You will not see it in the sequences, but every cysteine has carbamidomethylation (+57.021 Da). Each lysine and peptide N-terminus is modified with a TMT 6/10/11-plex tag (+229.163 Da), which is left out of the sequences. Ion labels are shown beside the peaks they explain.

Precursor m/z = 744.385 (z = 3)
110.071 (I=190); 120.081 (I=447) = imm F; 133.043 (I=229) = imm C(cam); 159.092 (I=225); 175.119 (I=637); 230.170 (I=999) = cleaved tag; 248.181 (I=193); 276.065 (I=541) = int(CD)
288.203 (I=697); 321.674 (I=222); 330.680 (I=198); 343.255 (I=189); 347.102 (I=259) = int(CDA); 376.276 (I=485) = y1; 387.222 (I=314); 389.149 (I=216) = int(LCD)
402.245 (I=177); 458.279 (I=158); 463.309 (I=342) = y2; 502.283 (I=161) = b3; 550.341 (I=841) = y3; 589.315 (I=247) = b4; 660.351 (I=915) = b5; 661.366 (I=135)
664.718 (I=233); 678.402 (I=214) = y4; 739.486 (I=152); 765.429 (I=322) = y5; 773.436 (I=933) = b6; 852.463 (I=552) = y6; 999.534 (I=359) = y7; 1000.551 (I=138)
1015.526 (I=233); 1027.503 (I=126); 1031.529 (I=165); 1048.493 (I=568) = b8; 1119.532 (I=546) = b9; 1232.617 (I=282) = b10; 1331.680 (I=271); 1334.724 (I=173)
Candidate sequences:
1. SGQSALCDALFSSQSSK: secure, 99%
Modified residues: only the fixed ones | Theoretical neutral mass: 2230.1305 Da | Share of listed intensity explained: 66% | Residues whose order the peaks leave open: S1-Q3, C7-D8

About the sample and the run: The biological source of the sample is Rattus norvegicus. Recorded for this sample: strain: INS-1E; material: cell lysate; medium: Krebs-Ringer bicarbonate HEPES buffer; multiplexed conditions: high glucose 16.7 mM and low glucose 2.5 mM at 5, 30 and 60 min. The digestion used trypsin. Acquisition instrument: LTQ Orbitrap Elite.